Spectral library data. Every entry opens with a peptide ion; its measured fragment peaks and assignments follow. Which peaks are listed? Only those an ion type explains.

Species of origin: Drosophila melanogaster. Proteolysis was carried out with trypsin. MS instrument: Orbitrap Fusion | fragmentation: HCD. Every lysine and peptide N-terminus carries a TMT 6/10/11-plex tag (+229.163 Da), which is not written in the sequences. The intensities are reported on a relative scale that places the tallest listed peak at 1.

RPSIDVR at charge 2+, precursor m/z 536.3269
798.470(0.49) b5
781.444(0.15) b5-NH3
686.386(0.09) y6
683.442(0.02) b4
666.416(0.02) b4-NH3
655.448(0.03) a4
553.331(0.02) b3-NH3
527.816(0.13) parent-NH3++
527.324(0.02) parent-H2O++
413.204(0.02) int. PSID
399.738(0.08) b5++
386.272(0.14) b1
274.188(1.00) y2
257.161(0.06) y2-NH3
256.177(0.01) y2-H2O
230.171(0.04) tag ion
175.119(0.17) y1
158.093(0.03) y1-NH3
Reliability: very high

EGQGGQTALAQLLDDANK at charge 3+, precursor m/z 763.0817
1142.599(0.09) b10
1071.563(0.08) b9
1017.578(0.06) y7
958.480(0.23) b8
904.494(0.14) y6
887.441(0.08) b7
869.434(0.05) b7-H2O
791.410(0.22) y5
786.394(0.09) b6
676.384(0.12) y4
658.335(0.06) b5
601.313(0.06) b4
561.356(0.14) y3
544.292(0.06) b3
490.319(0.12) y2
376.275(0.68) y1
359.212(0.07) b1
331.217(0.05) a1
230.170(1.00) tag ion
Reliability: very high

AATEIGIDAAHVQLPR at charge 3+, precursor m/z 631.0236
1177.653(0.11) y11 isotope
1176.650(0.08) y11
1143.630(0.13) b10 isotope
1142.627(0.11) b10
1072.593(0.10) b9 isotope
1071.590(0.09) b9
1007.547(0.25) y9 isotope
1006.544(0.24) y9
1000.553(0.19) b8
891.517(0.18) y8
885.526(0.06) b7
820.480(0.19) y7
772.441(0.70) b6
754.429(0.03) b6-H2O
749.443(0.35) y6
715.420(0.29) b5
687.425(0.05) a5
640.848(0.05) b11++ isotope
640.346(0.04) b11++
612.384(0.51) y5
602.335(1.00) b4
584.325(0.05) b4-H2O
574.341(0.14) a4
513.315(0.37) y4
496.288(0.04) y4-NH3
495.305(0.05) y4-H2O
478.278(0.05) int. HVQL
473.293(0.20) b3
455.282(0.06) b3-H2O
446.262(0.04) y8++
410.743(0.03) y7++
399.224(0.04) int. IGID
395.167(0.05) int. DAAH
385.256(0.09) y3
375.225(0.18) y6++
372.245(0.13) b2
368.229(0.03) y3-NH3
365.193(0.03) int. HVQ
301.207(0.13) b1
286.140(0.11) int. GID
280.141(0.05) int. AAH
273.212(0.07) a1
272.172(0.18) y2
255.145(0.19) y2-NH3
237.135(0.08) int. HV
230.170(0.17) tag ion
229.118(0.05) int. ID
228.135(0.04) int. VQ
209.140(0.09) int. HV-CO
209.104(0.07) int. AH
181.109(0.03) int. AH-CO
175.119(0.09) y1
171.113(0.06) int. IG
143.118(0.08) int. IG-CO
Reliability: very high

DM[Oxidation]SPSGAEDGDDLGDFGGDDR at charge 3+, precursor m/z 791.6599
951.417(0.16) y9
891.407(0.24) b7
838.332(0.50) y8
827.409(0.14) b7-CH4SO
820.370(0.30) b6
781.311(0.13) y7
763.349(0.16) b5
756.373(0.14) b6-CH4SO
666.284(0.59) y6
579.265(0.39) b3
519.216(0.28) y5
515.266(0.14) b3-CH4SO
345.197(0.18) b1
290.146(0.54) y2
230.170(0.98) tag ion
175.119(1.00) y1
158.092(0.16) y1-NH3
Reliability: very high

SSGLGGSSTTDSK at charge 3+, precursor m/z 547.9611
945.484(0.07) b9-H2O
867.464(0.05) y6
862.448(0.15) b8
844.437(0.20) b8-H2O
834.456(0.10) a8
780.431(0.14) y5
775.415(0.38) b7
757.405(0.17) b7-H2O
747.421(0.21) a7
688.383(0.64) b6
679.383(0.52) y4
661.371(0.07) y4-H2O
660.388(0.07) a6
631.362(0.36) b5
578.335(0.78) y3
574.340(0.49) b4
560.325(0.10) y3-H2O
546.345(0.19) a4
463.308(1.00) y2
461.256(0.49) b3
404.234(0.07) b2
376.276(0.40) y1
331.189(0.04) y4-H2O++
317.202(0.07) b1
230.170(0.58) tag ion
217.082(0.05) int. TD
189.087(0.05) int. ST
171.077(0.10) int. ST-H2O
Reliability: very high

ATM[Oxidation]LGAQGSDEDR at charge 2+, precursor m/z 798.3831
1357.642(0.06) b12-CH4SO
1242.616(0.02) b11-CH4SO
1231.555(0.13) y12-CH4SO
1130.507(0.08) y11-CH4SO
1113.573(0.08) b10-CH4SO
1047.470(0.09) y10
934.386(0.14) y9
911.515(0.03) b8-CH4SO
877.365(0.04) y8
854.493(0.07) b7-CH4SO
806.327(0.03) y7
790.433(0.03) b6
789.300(0.03) y7-NH3
766.381(1.00) parent-CH4SO++
726.435(0.11) b6-CH4SO
719.396(0.03) b5
678.269(0.06) y6
662.375(0.02) b4
661.241(0.02) y6-NH3
655.398(0.13) b5-CH4SO
598.376(0.09) b4-CH4SO
549.290(0.05) b3
534.215(0.03) y4
517.189(0.03) y4-NH3
485.292(0.12) b3-CH4SO
419.188(0.29) y3
402.255(0.14) b2
401.178(0.03) y3-H2O
374.260(0.09) a2
301.207(0.18) b1
290.146(0.17) y2
273.212(0.12) a1
273.119(0.05) y2-NH3
230.170(0.26) tag ion
175.119(0.34) y1
158.092(0.04) y1-NH3
Reliability: very high